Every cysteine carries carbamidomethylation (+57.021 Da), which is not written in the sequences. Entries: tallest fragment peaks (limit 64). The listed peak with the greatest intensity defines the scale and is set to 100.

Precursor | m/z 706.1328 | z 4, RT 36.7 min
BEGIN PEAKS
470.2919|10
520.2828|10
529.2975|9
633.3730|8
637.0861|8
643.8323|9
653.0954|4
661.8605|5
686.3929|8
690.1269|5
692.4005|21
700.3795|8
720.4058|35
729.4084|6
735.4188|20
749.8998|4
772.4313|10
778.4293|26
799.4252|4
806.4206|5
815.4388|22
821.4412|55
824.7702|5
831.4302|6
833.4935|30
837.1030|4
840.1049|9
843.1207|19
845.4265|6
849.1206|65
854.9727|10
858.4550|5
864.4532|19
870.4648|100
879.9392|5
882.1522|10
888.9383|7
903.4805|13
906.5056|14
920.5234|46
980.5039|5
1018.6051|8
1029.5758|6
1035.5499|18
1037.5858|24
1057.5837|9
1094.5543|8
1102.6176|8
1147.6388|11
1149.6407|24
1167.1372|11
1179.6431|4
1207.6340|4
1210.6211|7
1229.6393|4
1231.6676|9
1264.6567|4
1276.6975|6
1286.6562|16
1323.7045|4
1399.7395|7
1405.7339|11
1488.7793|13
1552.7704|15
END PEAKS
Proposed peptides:
1. LVM[Oxidation]EEEPLRPLVIGGDHSISYPVVR	0.60
2. LVM[Oxidation]EEEPLRPLVLGGDHSISYPVVR	0.40
Annotation (top candidate):
| m/z | ion |
|---|---|
| 633.37 | y5 |
| 720.41 | y6 |
| 833.49 | y7 |
| 920.52 | y8 |
| 1057.58 | y9 |
| 529.30 | y9^2+ |
| 1229.64 | y11 |
| 1286.66 | y12 |
| 643.83 | y12^2+ |
| 1399.74 | y13 |
| 700.38 | y13^2+ |
| 749.90 | y14^2+ |
| 854.97 | y16^2+ |
| 692.40 | y19^3+ |
| 1102.62 | y20^2+ |
| 735.42 | y20^3+ |
| 1167.14 | y21^2+ |
| 778.43 | y21^3+ |
| 1231.67 | y22^2+ |
| 821.44 | y22^3+ |
| 870.46 | y23^3+ |
| 653.10 | y23^4+ |
| 903.48 | y24^3+ |
| 1210.62 | b10 |
| 1323.70 | b11 |
| 520.28 | y9-18^2+ |
| 1029.58 | y19-17^2+ |
| 1405.73 | b12-17 |

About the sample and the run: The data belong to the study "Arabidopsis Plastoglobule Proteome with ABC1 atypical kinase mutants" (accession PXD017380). Species sampled: Arabidopsis thaliana. Recorded for this sample: strain: Col-0; time: 2.5 weeks growth; medium: soil, 16 hour photoperiod. Proteins were digested with trypsin. Spectra from Q Exactive.